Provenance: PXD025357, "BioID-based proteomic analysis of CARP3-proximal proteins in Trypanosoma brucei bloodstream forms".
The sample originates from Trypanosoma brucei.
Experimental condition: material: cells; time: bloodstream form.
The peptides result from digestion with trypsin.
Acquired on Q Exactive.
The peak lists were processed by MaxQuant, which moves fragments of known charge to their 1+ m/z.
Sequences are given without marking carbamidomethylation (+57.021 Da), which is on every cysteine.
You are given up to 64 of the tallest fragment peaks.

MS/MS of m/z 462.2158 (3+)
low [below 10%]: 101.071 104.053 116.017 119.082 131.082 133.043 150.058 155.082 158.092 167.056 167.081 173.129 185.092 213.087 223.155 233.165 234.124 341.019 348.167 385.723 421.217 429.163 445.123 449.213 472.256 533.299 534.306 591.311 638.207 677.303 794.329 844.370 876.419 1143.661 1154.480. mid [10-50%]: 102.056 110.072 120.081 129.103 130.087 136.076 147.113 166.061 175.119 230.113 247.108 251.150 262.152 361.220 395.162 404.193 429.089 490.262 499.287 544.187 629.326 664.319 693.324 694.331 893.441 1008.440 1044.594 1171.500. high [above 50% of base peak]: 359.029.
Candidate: IHPDTDDTEVSR
Match probability: 0.99
Modified residues: none
Molecular formula: C56H89N17O24
Monoisotopic mass: 1383.6266 Da
Share of listed intensity explained: 21%
Neutral mass: 1383.626 Da
Residues whose order the peaks leave open: I1-H2, P3-D7
Peak identities:
ion	m/z
y3	361.22
y4	490.26
b2	251.15
y1	175.12
Imm-H	110.07
Imm-E	102.06
y2	262.15
y5	591.31
a2	223.16
y1-NH3	158.09
b7	794.33
y4-H2O	472.26